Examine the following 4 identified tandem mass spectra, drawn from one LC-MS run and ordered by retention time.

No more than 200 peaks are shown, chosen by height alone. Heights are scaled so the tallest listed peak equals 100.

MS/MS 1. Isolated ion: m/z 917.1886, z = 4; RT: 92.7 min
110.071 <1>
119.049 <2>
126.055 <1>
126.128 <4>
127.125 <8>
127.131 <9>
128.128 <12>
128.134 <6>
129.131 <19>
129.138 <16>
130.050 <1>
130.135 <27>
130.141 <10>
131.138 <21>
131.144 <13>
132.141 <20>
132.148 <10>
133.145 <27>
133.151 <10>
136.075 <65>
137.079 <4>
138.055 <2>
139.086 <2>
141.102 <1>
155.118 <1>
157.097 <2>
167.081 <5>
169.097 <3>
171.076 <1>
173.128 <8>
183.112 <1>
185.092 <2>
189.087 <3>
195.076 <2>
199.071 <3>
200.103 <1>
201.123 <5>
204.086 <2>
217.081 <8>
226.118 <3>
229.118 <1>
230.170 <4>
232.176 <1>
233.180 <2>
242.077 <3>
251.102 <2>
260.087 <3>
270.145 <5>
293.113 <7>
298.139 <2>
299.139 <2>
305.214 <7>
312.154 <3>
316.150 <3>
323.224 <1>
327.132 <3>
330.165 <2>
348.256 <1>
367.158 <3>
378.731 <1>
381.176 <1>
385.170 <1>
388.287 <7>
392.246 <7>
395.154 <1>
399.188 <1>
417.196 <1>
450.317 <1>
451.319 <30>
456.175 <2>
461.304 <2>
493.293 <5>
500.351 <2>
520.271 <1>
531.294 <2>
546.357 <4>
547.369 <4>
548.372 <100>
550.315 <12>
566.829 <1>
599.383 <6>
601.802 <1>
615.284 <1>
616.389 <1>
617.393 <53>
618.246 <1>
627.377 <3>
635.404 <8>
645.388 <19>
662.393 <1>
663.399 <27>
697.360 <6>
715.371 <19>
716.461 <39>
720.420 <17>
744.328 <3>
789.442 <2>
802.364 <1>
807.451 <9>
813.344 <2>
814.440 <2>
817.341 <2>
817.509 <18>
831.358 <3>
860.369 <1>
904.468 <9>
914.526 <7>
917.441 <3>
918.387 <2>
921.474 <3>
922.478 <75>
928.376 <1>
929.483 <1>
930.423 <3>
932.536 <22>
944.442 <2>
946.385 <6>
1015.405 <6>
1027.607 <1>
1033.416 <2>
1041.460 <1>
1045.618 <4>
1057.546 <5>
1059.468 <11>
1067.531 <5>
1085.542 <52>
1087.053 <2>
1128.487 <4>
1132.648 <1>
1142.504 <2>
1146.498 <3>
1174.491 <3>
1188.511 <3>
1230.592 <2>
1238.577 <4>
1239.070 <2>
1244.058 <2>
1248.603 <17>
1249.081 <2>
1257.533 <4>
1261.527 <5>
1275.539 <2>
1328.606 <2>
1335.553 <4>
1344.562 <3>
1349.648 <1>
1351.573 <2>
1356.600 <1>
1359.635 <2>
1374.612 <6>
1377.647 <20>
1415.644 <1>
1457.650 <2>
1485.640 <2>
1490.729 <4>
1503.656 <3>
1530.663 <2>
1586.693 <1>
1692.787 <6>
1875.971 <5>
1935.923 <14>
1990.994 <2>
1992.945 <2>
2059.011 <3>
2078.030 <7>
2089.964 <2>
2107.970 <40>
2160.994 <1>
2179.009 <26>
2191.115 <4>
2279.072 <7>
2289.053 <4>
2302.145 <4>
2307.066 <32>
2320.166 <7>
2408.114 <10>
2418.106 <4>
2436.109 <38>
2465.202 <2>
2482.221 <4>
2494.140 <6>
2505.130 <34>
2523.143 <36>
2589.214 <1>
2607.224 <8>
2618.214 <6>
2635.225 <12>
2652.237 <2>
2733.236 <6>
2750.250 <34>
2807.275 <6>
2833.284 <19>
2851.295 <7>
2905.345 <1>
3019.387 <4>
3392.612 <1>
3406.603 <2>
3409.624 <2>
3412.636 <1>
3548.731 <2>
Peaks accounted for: 548.372 -> y2, 922.478 -> b7, 136.075 -> Imm-Y, 617.393 -> y3-H3PO4, 1085.542 -> b8, 2107.970 -> b17, 716.461 -> y4-H3PO4, 2436.109 -> b20, 2523.143 -> b21, 2505.130 -> b21-H2O, 2307.066 -> b19, 451.319 -> y1, 133.145 -> reporter, 663.399 -> b4, 130.135 -> reporter, 2179.009 -> b18, 932.536 -> y6-H3PO4, 131.138 -> reporter, 132.141 -> reporter, 1377.647 -> b10, 129.131 -> reporter, 645.388 -> b4-H2O, 715.371 -> y3, 817.509 -> y5-H3PO4, 720.420 -> b5, 1248.603 -> b9, 129.138 -> reporter, 1935.923 -> b15, 131.144 -> reporter, 128.128 -> reporter, 550.315 -> b3, 130.141 -> reporter, 132.148 -> reporter, 2408.114 -> a20, 133.151 -> reporter, 807.451 -> b6, 904.468 -> b7-H2O, 127.131 -> reporter, 635.404 -> a4, 173.128 -> LS-CO internal, 217.081 -> ES internal, 127.125 -> reporter, 2078.030 -> y17-H3PO4, 293.113 -> YE internal, 305.214 -> tag ion, 392.246 -> b1, 2320.166 -> y19-H3PO4, 2279.072 -> a19, 2618.214 -> b22-H2O, 128.134 -> reporter, 1692.787 -> b13, 697.360 -> y3-H2O, 2733.236 -> b23-H2O, 1067.531 -> b8-H2O, 1875.971 -> y15-H3PO4, 1057.546 -> a8, 201.123 -> LS internal, 493.293 -> b2, 126.128 -> reporter, 2191.115 -> y18-H3PO4, 1045.618 -> y7-H3PO4, 1490.729 -> b11, 137.079 -> Imm-Y isotope, 312.154 -> ELS-H2O internal, 242.077 -> GSD-H2O internal, 199.071 -> ES-H2O internal, 316.150 -> LSD internal, 260.087 -> GSD internal, 327.132 -> YY internal, 189.087 -> ES-CO internal, 1359.635 -> b10-H2O, 789.442 -> b6-H2O, 1992.945 -> b16, 299.139 -> YY-CO internal, 2089.964 -> b17-H2O, 1990.994 -> y16-H3PO4, 456.175 -> YYE internal, 298.139 -> LSD-H2O internal, 814.440 -> y4, 330.165 -> ELS internal, 1230.592 -> b9-H2O, 2160.994 -> b18-H2O, 229.118 -> LD internal, 1132.648 -> y8-H3PO4, 566.829 -> y8-H3PO4^2+, 2905.345 -> y24-H3PO4, 417.196 -> SLDT internal, 183.112 -> LS-H2O internal, 1349.648 -> a10, 200.103 -> AQ internal
Assignment: [+304.2071]-STGLGSDYYELSDSRGN[+0.9840]AQESLDTVS[+79.9663]PK[+304.2071]
Probability correct: 90%
Error: -0.7 ppm | Protein's organism: Rattus norvegicus

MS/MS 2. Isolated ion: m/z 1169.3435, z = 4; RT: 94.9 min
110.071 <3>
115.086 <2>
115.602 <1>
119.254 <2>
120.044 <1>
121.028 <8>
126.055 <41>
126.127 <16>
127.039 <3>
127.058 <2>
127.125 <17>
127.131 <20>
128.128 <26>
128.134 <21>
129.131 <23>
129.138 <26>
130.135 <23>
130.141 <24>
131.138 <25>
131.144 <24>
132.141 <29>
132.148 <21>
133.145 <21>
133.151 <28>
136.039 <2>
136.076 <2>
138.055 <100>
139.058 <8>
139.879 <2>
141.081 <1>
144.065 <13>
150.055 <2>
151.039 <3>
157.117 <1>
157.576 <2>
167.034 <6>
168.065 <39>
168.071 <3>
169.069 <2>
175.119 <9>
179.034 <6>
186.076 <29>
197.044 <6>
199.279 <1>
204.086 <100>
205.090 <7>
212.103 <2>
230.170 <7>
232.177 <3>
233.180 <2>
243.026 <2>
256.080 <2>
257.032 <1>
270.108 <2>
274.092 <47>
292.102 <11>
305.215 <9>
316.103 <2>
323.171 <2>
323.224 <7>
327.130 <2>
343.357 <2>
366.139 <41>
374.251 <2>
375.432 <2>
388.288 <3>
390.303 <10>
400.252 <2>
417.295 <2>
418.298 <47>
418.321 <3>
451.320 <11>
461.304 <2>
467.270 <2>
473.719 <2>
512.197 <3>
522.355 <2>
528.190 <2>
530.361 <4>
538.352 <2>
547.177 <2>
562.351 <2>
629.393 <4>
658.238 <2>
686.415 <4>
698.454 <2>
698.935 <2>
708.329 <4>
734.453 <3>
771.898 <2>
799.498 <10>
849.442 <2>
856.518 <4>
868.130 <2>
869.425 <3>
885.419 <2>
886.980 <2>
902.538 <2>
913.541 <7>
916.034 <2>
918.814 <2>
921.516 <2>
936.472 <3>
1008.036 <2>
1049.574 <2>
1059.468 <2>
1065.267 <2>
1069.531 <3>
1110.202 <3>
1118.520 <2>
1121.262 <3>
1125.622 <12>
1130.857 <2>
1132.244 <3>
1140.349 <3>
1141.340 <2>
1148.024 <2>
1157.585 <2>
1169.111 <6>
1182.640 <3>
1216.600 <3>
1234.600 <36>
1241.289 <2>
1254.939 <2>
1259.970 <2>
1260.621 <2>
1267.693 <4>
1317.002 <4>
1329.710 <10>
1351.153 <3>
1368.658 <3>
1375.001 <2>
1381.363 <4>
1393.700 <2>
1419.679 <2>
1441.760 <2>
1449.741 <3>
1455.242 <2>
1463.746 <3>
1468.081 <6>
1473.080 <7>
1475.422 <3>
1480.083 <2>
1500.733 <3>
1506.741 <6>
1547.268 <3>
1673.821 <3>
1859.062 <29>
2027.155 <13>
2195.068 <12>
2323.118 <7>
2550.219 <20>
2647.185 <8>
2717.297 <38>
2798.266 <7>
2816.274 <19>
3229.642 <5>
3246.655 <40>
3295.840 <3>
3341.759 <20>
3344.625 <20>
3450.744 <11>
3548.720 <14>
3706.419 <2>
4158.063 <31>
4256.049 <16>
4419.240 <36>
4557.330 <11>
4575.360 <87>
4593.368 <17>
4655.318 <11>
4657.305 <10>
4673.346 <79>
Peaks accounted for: 418.298 -> b1, 1234.600 -> y13, 1859.062 -> b13, 132.141 -> reporter, 133.151 -> reporter, 129.138 -> reporter, 128.128 -> reporter, 131.138 -> reporter, 131.144 -> reporter, 130.141 -> reporter, 130.135 -> reporter, 129.131 -> reporter, 128.134 -> reporter, 132.148 -> reporter, 133.145 -> reporter, 127.131 -> reporter, 2550.219 -> y25-H3PO4, 2816.274 -> y27, 127.125 -> reporter, 126.127 -> reporter, 2027.155 -> b15, 1125.622 -> b9, 2195.068 -> y22-H3PO4, 799.498 -> b5, 390.303 -> a1, 1329.710 -> b11, 175.119 -> y1, 305.215 -> tag ion, 913.541 -> b7, 2798.266 -> y27-H2O, 856.518 -> b6, 629.393 -> b3, 686.415 -> b4, 936.472 -> y10, 1069.531 -> y21-H3PO4^2+, 1182.640 -> b10, 734.453 -> GFPK[+304.2071] internal, 1216.600 -> y13-H2O, 1500.733 -> b39^3+, 1419.679 -> y39^3+, 698.454 -> PK[+304.2071]PA internal, 1118.520 -> y21^2+, 921.516 -> b13-NH3^2+, 849.442 -> y9, 212.103 -> GGP internal, 270.108 -> GPN[+0.9840] internal, 327.130 -> GGPN[+0.9840] internal
Assignment: [+304.2071]-LPNGLGGPN[+0.9840]GFPK[+304.2071]PAPEEGPPELNRQS[+79.9663]PNSSSAATSVASR
Probability correct: 90%
Error: +1.6 ppm

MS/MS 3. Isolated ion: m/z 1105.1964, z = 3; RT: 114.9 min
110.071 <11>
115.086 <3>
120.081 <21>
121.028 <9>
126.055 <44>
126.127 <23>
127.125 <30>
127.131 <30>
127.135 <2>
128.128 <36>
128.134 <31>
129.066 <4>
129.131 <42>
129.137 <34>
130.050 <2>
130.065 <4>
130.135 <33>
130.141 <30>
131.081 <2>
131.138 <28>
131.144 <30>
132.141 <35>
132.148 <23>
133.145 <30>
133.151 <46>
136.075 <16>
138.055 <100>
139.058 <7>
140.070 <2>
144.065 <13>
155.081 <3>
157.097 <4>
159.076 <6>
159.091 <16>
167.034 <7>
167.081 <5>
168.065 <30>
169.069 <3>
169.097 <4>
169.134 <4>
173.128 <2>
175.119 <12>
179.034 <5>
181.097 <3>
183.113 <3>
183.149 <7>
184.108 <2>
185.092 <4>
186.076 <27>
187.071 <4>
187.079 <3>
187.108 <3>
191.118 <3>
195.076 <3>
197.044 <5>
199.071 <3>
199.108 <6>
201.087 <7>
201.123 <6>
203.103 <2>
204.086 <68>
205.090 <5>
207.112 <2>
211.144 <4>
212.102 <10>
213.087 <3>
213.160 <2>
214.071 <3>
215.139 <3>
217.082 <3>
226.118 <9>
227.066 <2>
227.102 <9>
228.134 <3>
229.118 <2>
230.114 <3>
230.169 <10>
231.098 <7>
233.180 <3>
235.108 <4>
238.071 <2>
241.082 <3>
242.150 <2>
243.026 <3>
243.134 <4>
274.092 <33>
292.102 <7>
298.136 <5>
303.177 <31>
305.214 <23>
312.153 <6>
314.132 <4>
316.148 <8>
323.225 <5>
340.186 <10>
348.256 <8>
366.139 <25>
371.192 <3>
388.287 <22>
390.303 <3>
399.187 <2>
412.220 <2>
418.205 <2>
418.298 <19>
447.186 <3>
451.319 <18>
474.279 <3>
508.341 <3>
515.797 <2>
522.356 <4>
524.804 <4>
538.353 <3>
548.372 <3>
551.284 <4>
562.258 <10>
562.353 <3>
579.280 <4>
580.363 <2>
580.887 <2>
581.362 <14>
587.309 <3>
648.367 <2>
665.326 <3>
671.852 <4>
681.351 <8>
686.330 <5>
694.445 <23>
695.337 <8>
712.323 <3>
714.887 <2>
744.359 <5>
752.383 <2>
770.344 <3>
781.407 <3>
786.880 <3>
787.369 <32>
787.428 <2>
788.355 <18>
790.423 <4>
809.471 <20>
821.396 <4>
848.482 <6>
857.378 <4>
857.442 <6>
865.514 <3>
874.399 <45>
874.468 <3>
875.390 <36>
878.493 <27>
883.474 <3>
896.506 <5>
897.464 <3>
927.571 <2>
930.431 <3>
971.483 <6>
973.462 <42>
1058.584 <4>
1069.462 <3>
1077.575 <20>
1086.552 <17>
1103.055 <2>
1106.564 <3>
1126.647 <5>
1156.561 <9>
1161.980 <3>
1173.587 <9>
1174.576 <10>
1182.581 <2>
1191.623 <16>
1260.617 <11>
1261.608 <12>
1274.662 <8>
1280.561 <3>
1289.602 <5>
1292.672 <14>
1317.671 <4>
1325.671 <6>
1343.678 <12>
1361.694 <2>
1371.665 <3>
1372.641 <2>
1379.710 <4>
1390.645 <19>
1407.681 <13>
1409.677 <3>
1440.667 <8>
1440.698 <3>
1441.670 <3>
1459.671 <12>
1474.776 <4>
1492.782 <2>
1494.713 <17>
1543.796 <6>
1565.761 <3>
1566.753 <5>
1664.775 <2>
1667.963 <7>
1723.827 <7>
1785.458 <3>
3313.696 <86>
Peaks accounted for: 133.151 -> reporter, 874.399 -> y9, 129.131 -> reporter, 973.462 -> y10, 128.128 -> reporter, 132.141 -> reporter, 129.137 -> reporter, 130.135 -> reporter, 787.369 -> y8, 303.177 -> y3, 128.134 -> reporter, 130.141 -> reporter, 127.125 -> reporter, 127.131 -> reporter, 131.144 -> reporter, 133.145 -> reporter, 131.138 -> reporter, 878.493 -> b5-H2O, 694.445 -> b3, 126.127 -> reporter, 132.148 -> reporter, 305.214 -> tag ion, 120.081 -> Imm-F, 809.471 -> b4, 1390.645 -> b9, 418.298 -> b1, 1086.552 -> y11, 1494.713 -> y15, 136.075 -> Imm-Y, 1191.623 -> b8-H3PO4, 1292.672 -> b9-H3PO4, 581.362 -> b2, 1407.681 -> y14, 1261.608 -> a8, 175.119 -> y1, 1459.671 -> b10-H2O, 1260.617 -> y13, 212.102 -> SAA-H2O internal, 562.258 -> y6, 1174.576 -> b7, 1173.587 -> y12, 1156.561 -> b7-H2O, 316.148 -> IDS internal, 695.337 -> y14-H2O^2+, 1723.827 -> y18, 896.506 -> b5, 1566.753 -> y16 isotope, 1289.602 -> b8, 1379.710 -> b10-H3PO4, 857.378 -> y9-NH3, 770.344 -> y8-NH3, 230.114 -> SAA internal, 390.303 -> a1, 1565.761 -> y16, 127.135 -> reporter, 1492.782 -> b11-H3PO4, 412.220 -> VSPQ internal, 1372.641 -> b9-H2O, 418.205 -> y4
Assignment: [+304.2071]-IYIDSPT[+79.9663]N[+0.9840]TSISAASFSSLVSPQGSDGAR
Probability correct: 90%
Error: -1.5 ppm | Protein's organism: Rattus norvegicus

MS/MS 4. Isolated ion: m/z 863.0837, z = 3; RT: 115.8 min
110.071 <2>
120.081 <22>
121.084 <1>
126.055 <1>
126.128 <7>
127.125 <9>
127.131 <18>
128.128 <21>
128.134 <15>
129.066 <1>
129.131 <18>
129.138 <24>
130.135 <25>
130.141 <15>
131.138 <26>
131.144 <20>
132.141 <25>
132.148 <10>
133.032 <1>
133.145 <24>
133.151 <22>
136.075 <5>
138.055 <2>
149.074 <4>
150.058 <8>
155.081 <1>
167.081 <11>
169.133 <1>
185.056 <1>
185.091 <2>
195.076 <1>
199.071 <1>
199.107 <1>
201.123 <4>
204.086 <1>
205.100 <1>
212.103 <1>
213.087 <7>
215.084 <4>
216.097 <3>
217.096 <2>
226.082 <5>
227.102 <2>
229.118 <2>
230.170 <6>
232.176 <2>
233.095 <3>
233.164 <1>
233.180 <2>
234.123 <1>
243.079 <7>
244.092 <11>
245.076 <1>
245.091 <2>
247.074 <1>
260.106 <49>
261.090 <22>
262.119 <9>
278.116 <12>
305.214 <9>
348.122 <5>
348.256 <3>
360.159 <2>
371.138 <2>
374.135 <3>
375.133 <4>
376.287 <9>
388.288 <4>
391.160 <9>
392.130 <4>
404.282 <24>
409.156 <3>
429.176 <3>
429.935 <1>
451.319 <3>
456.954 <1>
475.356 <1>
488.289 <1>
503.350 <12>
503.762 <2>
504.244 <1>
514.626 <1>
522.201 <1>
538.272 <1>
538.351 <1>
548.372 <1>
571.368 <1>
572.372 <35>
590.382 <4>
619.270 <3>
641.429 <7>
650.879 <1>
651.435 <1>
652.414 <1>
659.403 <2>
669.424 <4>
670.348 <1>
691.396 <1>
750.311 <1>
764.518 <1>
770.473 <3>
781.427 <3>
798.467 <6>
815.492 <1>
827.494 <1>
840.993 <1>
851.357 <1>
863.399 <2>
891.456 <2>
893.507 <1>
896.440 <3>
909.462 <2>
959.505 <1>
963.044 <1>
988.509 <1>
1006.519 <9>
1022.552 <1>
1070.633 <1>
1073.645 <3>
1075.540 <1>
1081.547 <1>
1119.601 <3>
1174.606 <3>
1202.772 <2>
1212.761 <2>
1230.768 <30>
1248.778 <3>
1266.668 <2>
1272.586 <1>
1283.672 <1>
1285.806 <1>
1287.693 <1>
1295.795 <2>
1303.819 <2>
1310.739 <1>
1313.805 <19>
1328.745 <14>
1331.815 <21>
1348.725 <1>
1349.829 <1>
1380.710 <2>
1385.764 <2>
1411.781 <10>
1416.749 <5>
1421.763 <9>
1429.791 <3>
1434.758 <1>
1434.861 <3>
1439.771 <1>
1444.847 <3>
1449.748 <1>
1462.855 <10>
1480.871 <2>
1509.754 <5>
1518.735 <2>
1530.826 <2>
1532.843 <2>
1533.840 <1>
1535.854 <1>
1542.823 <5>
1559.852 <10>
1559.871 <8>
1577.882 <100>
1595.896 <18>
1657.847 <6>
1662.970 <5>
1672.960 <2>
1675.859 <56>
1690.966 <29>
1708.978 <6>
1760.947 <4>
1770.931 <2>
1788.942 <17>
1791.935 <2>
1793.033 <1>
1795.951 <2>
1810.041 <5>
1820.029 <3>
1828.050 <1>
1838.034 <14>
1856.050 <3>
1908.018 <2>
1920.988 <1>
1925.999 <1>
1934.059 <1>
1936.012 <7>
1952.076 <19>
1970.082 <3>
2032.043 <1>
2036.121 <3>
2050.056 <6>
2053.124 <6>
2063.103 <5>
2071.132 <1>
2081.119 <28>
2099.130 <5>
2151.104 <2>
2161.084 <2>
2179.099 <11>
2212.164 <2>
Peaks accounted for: 1577.882 -> b9-H3PO4, 1675.859 -> b9, 260.106 -> y2-H2O, 572.372 -> b3-H3PO4, 1230.768 -> b6-H3PO4, 1690.966 -> b10-H3PO4, 2081.119 -> b13-H3PO4, 131.138 -> reporter, 132.141 -> reporter, 130.135 -> reporter, 404.282 -> b1, 133.145 -> reporter, 129.138 -> reporter, 133.151 -> reporter, 261.090 -> y2-NH3, 120.081 -> Imm-F, 128.128 -> reporter, 1331.815 -> b7-H3PO4, 131.144 -> reporter, 1952.076 -> b12-H3PO4, 129.131 -> reporter, 127.131 -> reporter, 1788.942 -> b10, 130.141 -> reporter, 128.134 -> reporter, 1328.745 -> b6, 1838.034 -> b11-H3PO4, 278.116 -> y2, 503.350 -> b2, 244.092 -> NE internal, 2179.099 -> b13, 1462.855 -> b8-H3PO4, 1411.781 -> b7-H2O, 132.148 -> reporter, 127.125 -> reporter, 262.119 -> FN internal, 391.160 -> FNE internal, 376.287 -> a1, 1006.519 -> PEK[+304.2071]TMD internal, 305.214 -> tag ion, 150.058 -> y1, 126.128 -> reporter, 1936.012 -> b11, 1657.847 -> b9-H2O, 2050.056 -> b12, 798.467 -> b5-H3PO4, 348.122 -> TMD internal, 226.082 -> NE-H2O internal, 1542.823 -> b8-H2O, 375.133 -> NEM internal, 215.084 -> TM-H2O internal, 669.424 -> b4-H3PO4, 1760.947 -> a10, 392.130 -> y3-NH3, 201.123 -> DI-CO internal, 409.156 -> y3, 1429.791 -> b7, 896.440 -> b5, 216.097 -> NE-CO internal, 233.095 -> TM internal, 1908.018 -> a11, 1770.931 -> b10-H2O, 659.403 -> PEK[+304.2071] internal, 227.102 -> PE internal, 2212.164 -> b14-H3PO4, 229.118 -> DI internal, 2151.104 -> a13, 360.159 -> MDI internal, 2161.084 -> b13-H2O, 121.084 -> Imm-F isotope, 247.074 -> MD internal, 205.100 -> TM-CO internal, 2032.043 -> b12-H2O, 1310.739 -> b6-H2O, 670.348 -> b3, 1081.547 -> b13-NH3^2+, 504.244 -> IFNE internal, 199.107 -> PE-CO internal, 234.123 -> FN-CO internal, 475.356 -> a2, 959.505 -> b11-H2O^2+, 522.201 -> FNEM internal
Assignment: [+304.2071]-VVS[+79.9663]PEK[+304.2071]TMDIFNEMQM
Probability correct: 99%
Error: -5.3 ppm | Protein's organism: Rattus norvegicus

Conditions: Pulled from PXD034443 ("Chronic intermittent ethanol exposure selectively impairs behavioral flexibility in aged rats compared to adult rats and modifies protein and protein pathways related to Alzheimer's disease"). The analysed material came from Rattus norvegicus. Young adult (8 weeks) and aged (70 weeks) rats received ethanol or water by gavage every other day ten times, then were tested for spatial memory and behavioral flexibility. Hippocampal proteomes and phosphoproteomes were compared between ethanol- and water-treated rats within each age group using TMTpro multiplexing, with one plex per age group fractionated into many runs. Recorded for this sample: material: hippocampus; time: aged (70 weeks old at start); extract: phosphopeptide enrichment; tmt mix: ethanol gavage and water gavage rats; fraction: 4. The sample was digested using trypsin. Measured on Q Exactive HF.